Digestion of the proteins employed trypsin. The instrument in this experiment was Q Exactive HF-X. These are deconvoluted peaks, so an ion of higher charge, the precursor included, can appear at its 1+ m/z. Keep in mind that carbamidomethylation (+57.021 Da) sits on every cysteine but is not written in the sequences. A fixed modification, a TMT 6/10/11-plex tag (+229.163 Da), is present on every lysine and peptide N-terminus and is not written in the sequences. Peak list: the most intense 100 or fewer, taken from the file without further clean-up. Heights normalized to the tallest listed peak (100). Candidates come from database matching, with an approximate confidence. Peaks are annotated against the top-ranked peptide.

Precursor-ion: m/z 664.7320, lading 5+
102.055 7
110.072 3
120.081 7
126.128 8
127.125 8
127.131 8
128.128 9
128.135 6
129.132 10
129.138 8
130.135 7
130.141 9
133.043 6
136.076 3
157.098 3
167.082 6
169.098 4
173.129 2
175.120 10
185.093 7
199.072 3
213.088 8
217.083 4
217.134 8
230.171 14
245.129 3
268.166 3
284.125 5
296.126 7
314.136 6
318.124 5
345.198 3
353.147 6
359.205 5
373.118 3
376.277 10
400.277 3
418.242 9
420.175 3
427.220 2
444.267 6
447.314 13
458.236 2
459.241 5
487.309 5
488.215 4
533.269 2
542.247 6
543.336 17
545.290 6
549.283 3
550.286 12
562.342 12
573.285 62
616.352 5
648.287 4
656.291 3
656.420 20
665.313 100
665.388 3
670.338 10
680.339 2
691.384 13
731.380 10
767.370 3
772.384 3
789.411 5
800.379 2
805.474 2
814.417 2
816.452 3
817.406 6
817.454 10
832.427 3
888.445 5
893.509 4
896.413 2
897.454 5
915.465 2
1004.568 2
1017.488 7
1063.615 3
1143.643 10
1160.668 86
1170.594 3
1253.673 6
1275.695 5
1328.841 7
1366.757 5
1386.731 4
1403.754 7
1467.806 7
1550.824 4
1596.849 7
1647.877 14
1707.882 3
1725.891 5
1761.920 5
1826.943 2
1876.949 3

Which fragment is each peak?
175.120: y1 +R, 359.205: y3 +PS, 893.509: y7, 1063.615: y9 +AV, 1160.668: y10 +P, 1275.695: y11 +D, 1403.754: y12 +Q, 1550.824: y13 +F, 1647.877: y14 +P, 1761.920: y15 +N, 1876.949: y16 +D, 345.198: b1 +D, 459.241: b3 +GG, 573.285: b4 +N, 670.338: b5 +P, 817.406: b6 +F, 888.445: b7 +A, 1017.488: b8 +E, 1143.643: y10-NH3, 1386.731: y12-NH3, 800.379: b6-NH3, 545.290: a4, 789.411: a6, 157.098: int(PS-CO), 167.082: int(PS-H2O), 169.098: int(PA), 185.093: int(PS), 199.072: int(SE-H2O), 213.088: int(DP), 217.083: int(SE), 217.134: int(PF-CO), 245.129: int(PF), 268.166: int(PAV), 284.125: int(DPA), 296.126: int(EPS-H2O), 314.136: int(EPS), 427.220: int(PSEL), 488.215: int(PFQD), 542.247: int(PSELD), 656.291: int(PSELDN), 102.055: imm(E), 110.072: imm(H), 120.081: imm(F), 230.171: cleaved tag, 126.128: tag reporter, 127.125: tag reporter, 127.131: tag reporter, 128.128: tag reporter, 128.135: tag reporter, 129.132: tag reporter, 129.138: tag reporter, 130.135: tag reporter, 130.141: tag reporter

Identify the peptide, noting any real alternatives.
DGGNPFAEPSELDNPFQDPAVIQHRPSR [firm, 99%]

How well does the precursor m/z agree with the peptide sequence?
Calc. m/z 664.7317, error +0.5 ppm.

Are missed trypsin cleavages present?
Missed cleavages: none.

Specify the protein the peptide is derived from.
Secretory carrier-associated membrane protein 3 (SCAMP3, O14828), residues 6 to 33.